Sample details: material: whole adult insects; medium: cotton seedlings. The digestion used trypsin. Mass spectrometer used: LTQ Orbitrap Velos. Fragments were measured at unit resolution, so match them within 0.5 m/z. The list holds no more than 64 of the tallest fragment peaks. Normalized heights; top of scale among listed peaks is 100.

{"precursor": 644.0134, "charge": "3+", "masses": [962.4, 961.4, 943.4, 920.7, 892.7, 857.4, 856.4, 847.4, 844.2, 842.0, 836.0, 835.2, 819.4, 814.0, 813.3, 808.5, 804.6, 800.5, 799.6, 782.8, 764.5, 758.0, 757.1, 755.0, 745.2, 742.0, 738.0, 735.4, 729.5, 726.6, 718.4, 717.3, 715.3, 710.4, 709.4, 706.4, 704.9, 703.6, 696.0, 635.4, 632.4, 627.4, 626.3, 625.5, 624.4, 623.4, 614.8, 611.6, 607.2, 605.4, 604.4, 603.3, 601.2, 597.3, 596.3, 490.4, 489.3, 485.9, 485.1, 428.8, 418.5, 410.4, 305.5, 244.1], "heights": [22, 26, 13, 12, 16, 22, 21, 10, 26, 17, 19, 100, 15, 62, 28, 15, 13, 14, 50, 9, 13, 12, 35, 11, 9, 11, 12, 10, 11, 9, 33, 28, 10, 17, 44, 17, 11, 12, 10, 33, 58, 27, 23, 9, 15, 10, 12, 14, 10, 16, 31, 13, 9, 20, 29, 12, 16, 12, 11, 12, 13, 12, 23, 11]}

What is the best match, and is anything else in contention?
DQAPAIIFIDELDAIGTK (prob. 99%)

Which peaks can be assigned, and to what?
y5 at 489.3, y6 at 604.4, y7 at 717.3, y9 at 961.4, y15²⁺ at 808.5, y16²⁺ at 844.2, b2 at 244.1, b6 at 596.3, b7 at 709.4, b8 at 856.4, b14²⁺ at 757.1, b16²⁺ at 842.0, b17²⁺ at 892.7, y15-H2O²⁺ at 799.6, y16-H2O²⁺ at 835.2, y6 isotope at 605.4, b7 isotope at 710.4

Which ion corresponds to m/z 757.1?
m/z 757.1 is identified as b14²⁺, representing the first 14 residues (DQAPAIIFIDELDA), charge 2+.

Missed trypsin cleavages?
No site was missed.